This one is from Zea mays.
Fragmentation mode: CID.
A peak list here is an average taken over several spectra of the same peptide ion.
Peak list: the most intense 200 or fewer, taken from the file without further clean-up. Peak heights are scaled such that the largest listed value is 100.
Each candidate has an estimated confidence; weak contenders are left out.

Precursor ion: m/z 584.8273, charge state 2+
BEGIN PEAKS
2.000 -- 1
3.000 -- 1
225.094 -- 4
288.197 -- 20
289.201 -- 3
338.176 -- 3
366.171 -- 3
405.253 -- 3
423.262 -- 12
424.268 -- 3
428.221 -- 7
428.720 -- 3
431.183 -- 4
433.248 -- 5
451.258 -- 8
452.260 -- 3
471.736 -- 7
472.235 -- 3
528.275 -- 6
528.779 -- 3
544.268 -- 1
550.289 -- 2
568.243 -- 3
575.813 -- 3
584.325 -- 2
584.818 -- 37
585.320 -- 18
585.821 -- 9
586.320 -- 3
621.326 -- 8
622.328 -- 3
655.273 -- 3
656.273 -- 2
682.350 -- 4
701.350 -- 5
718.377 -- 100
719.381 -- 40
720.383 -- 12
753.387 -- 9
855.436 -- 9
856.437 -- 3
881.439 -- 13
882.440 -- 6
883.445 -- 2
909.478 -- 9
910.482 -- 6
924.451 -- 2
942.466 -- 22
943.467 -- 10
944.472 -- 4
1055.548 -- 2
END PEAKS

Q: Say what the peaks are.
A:
288.197 → y2
550.289 → y4
621.326 → y5
718.377 → y6
855.436 → y7
428.221 → y7++
942.466 → y8
471.736 → y8++
1055.548 → y9
528.275 → y9++
451.258 → b4
881.439 → b8
701.350 → y6-NH3
924.451 → y8-H2O
433.248 → b4-H2O
423.262 → a4
575.813 → precursor-H2O++
584.818 → precursor++
225.094 → int. SH
338.176 → int. LSH
431.183 → int. PAFD
544.268 → int. PAFDL
289.201 → y2 13C
424.268 → a4 13C
428.720 → y7++ 13C
452.260 → b4 13C
472.235 → y8++ 13C
528.779 → y9++ 13C
585.320 → precursor++ 13C
585.821 → precursor++ 13C2
586.320 → precursor++ 13C3
622.328 → y5 13C
719.381 → y6 13C
720.383 → y6 13C2
856.437 → y7 13C
882.440 → b8 13C
883.445 → b8 13C2
943.467 → y8 13C
944.472 → y8 13C2

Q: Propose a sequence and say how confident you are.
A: LLSHPAFDLR 99%

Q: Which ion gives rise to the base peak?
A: m/z 718.377 = y6; the last 6 residues (PAFDLR), charge 1+.

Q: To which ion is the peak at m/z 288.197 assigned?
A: mz=288.197; ion=y2; description=the last 2 residues (LR), charge 1+

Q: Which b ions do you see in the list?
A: b4 and b8.